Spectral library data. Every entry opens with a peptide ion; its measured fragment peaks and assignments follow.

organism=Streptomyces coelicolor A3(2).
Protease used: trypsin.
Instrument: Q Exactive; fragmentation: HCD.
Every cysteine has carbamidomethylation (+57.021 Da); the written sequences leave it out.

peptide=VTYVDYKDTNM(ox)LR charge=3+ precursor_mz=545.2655
<pre>
101.070 4
107.049 3
110.071 8
111.091 4
119.048 8
120.080 5
128.106 26
129.101 51
136.075 100 (Y immonium)
138.090 6
155.117 3
158.090 6 (y1-NH3)
166.060 4
173.127 22 (a2)
174.090 3
175.117 24 (y1)
183.112 4 (b2-H2O)
185.163 9
201.122 9 (b2)
213.158 4
226.116 4
232.138 3
235.142 27
237.121 36
247.105 4
251.100 11
263.136 7
265.116 11
288.200 5 (y2)
292.163 6
346.173 3 (b3-H2O)
371.238 3 (y3-CH4SO)
378.163 10 (int(YVD))
415.227 4 (y7-CH4SO++)
447.223 5 (y7++)
485.280 4 (y4-CH4SO)
496.756 4 (y8-CH4SO++)
515.307 4
528.755 4 (y8++)
529.255 4 (y8++ 13C)
554.280 3
580.330 3
586.329 21 (y5-CH4SO)
586.770 3
603.805 4
621.344 3
621.848 4
650.322 8 (y5)
653.846 3
677.888 5
678.390 11
685.332 3
699.871 3
701.352 33 (y6-CH4SO)
710.396 4
765.350 18 (y6)
772.465 4
829.446 13 (y7-CH4SO)
893.446 6 (y7)
992.509 8 (y8-CH4SO)
1056.495 3 (y8)
1107.537 12 (y9-CH4SO)
1171.539 4 (y9)
1172.516 3
</pre>
P(correct): 0.99

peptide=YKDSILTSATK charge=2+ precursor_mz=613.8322
<pre>
110.071 10
112.086 1
115.021 5
119.049 4
129.101 100 (y1-H2O)
130.085 8 (y1-NH3)
131.117 2
136.075 22 (Y immonium)
143.117 2
145.027 7
147.043 4
147.112 9 (y1)
157.108 1
159.076 1
175.118 10
177.053 23
178.052 29
179.036 2
180.047 2
183.148 2
185.127 2
186.087 2
197.127 2
201.122 2
210.024 7
211.142 1
212.020 2
226.117 2
230.150 2 (y2-H2O)
235.117 2
242.111 1
244.127 2
247.142 2
248.159 9 (y2)
272.123 2
275.138 3 (b2-NH3)
284.158 2
292.164 7 (b2)
298.136 7 (int(DSI-H2O))
299.703 2
316.148 4 (int(DSI))
319.196 4 (y3)
345.222 2
406.229 7 (y4)
407.188 6 (b3)
456.249 2
473.280 2
507.269 8 (y5)
513.311 4
532.299 2 (y10++)
569.291 2
620.354 9 (y6)
636.335 2
671.369 8
683.413 2
702.394 2
710.398 6
733.444 4 (y7)
794.414 4
820.471 8 (y8)
905.476 5
917.480 2 (y9-H2O)
935.495 21 (y9)
1063.584 2 (y10)
</pre>
P(correct): 0.99

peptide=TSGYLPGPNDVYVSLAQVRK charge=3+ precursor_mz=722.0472
<pre>
102.054 6
110.071 16
116.070 7
120.080 14
127.086 7
129.065 6
129.101 100 (y1-H2O)
130.085 16 (y1-NH3)
136.075 80 (Y immonium)
139.085 5
143.080 14
147.112 18 (y1)
155.081 15
161.091 17 (a2)
169.132 24
171.075 27 (b2-H2O)
173.127 20
189.085 20 (b2)
193.096 22
197.127 43
201.122 20
212.102 8
215.137 49
221.127 9
225.121 7
226.152 26
228.096 32 (b3-H2O)
240.132 6
243.133 16
246.106 18 (b3)
258.143 15
261.160 6
308.122 8 (int(SGY))
310.210 6
327.127 22 (int(PND))
363.163 5
366.177 15 (int(PGPN))
377.179 6
381.173 26 (a4)
384.148 6 (int(GPND))
395.189 5
409.169 6 (b4)
435.194 6
481.200 24 (int(PGPND))
494.256 7
513.338 5
585.355 24
601.370 9 (y5)
670.051 5
673.400 6
758.372 6
773.421 7 (y14++)
801.480 30 (y7)
810.496 8
821.941 25 (y15++)
822.447 31 (y15++ 13C)
878.991 6
900.553 23 (y8)
935.512 7
938.557 6
1063.616 44 (y9)
1065.611 5
1162.676 17 (y10)
2079.164 5
</pre>
P(correct): 0.99

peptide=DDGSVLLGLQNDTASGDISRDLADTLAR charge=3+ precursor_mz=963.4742
<pre>
121.672 5
121.728 5
143.117 5
158.091 5 (y1-NH3)
175.118 22 (y1)
183.147 5
185.055 10
199.179 6 (int(LL-CO))
203.065 9 (a2)
213.158 6 (int(VL))
225.096 6
226.117 11
227.173 6 (int(LL))
231.059 23 (b2)
242.075 13
260.086 9 (a3)
282.179 5
284.194 7 (int(LLG))
288.081 16 (b3)
330.092 5
339.091 15
341.142 15
357.101 60 (b4-H2O)
359.153 6 (int(DGSV))
375.110 18 (b4)
425.159 8
428.175 7
438.158 8
454.225 7
456.168 33 (b5-H2O)
460.284 58 (y4)
472.238 7
474.179 13 (b5)
524.230 7
541.257 5
542.246 5
551.240 6
559.276 5
569.251 15 (b6-H2O)
587.263 17 (b6)
615.839 20 (y11++)
632.863 5
633.360 5
640.410 6
682.332 5 (b7-H2O)
745.380 5 (y14++)
759.430 17 (y7)
780.900 5 (y15++)
831.418 24 (y16++)
874.450 6 (y8)
888.928 7 (y17++)
945.950 20 (y18++)
1000.984 5 (y19-H2O++)
1001.473 15 (y19-NH3++)
1009.985 24 (y19++)
1066.523 15 (y20++)
1073.517 5
1086.031 5 (y21-H2O++)
1086.534 11 (y21-H2O++ 13C)
1095.036 100 (y21++)
1151.576 33 (y22++)
1208.121 22 (y23++)
1230.667 5 (y11)
1729.765 5
</pre>
P(correct): 0.99

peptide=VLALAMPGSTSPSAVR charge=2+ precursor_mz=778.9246
<pre>
106.500 4
110.071 6
120.080 4
129.102 25
130.085 3
143.117 3 (int(AV-CO))
147.112 3
148.509 3
151.183 3
157.132 11 (int(LA-CO))
158.091 3 (y1-NH3)
161.945 2
169.175 2
171.111 4 (int(AV))
172.183 3
173.126 3
175.118 17 (y1)
178.050 3
185.128 19 (int(LA))
185.164 20 (a2)
213.158 28 (b2)
239.174 4
255.639 3
256.164 17 (int(ALA))
284.194 35 (b3)
298.209 5 (int(LAL))
302.148 3
316.166 4 (int(LAM))
322.210 4
324.226 3
325.148 2
355.231 12
369.246 6 (int(LALA))
387.200 4 (int(ALAM))
423.289 4
466.239 5
468.314 6 (b5)
479.745 4 (y10++)
485.278 4
486.272 6
509.809 3
529.306 3 (y5)
556.313 5
573.909 3
607.799 3
616.334 4 (y6)
861.426 5 (y9)
940.464 5 (y10-H2O)
958.487 100 (y10)
1089.533 23 (y11)
1160.553 12 (y12)
1593.111 4
</pre>
P(correct): 0.99